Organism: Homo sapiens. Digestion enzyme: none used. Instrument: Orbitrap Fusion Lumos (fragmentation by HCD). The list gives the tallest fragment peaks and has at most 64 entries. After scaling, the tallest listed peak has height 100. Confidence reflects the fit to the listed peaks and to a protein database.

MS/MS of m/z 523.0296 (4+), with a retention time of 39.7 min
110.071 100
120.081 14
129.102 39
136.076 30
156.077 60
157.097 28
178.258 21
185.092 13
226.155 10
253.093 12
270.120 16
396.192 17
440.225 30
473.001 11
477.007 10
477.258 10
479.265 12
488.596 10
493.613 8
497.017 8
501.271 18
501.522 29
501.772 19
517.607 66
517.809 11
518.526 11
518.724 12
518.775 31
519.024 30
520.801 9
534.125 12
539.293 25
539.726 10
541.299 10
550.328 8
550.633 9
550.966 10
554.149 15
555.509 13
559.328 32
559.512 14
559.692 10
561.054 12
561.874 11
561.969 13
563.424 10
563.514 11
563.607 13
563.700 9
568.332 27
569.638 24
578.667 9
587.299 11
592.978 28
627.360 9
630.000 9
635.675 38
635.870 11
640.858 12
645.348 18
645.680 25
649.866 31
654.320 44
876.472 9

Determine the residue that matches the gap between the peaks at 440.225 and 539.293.
Measured gap 99.068 versus residue mass 99.068: a match to valine (V).

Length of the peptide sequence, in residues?
Number of residues: 19.

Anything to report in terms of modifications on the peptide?
No, none.

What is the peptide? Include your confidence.
1. SPKGNRPAILTYHDVGLNH (confident, 99%)

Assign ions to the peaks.
110.071 imm. H, 136.076 imm. Y, 156.077 y1+, 157.097 b3++, 185.092 b2+, 226.155 int(PK), 253.093 y2-NH3+, 270.120 y2+, 396.192 y7++, 440.225 y4+, 477.007 y17++++, 477.258 y17++++ 13C, 479.265 b13+++, 501.271 y18++++, 501.522 y18++++ 13C, 501.772 y18++++ 13C2, 517.607 b14+++, 517.809 b10++, 518.526 parent-H2O++++, 518.775 parent-NH3++++, 519.024 parent-NH3++++ 13C, 539.293 y5+, 550.633 b15+++, 550.966 b15+++ 13C, 559.328 b11-H2O++, 568.332 b11++, 569.638 b16+++, 592.978 y16+++, 635.675 y17+++, 640.858 b12-H2O++, 645.348 b18+++, 645.680 b18+++ 13C, 649.866 b12++, 654.320 y6+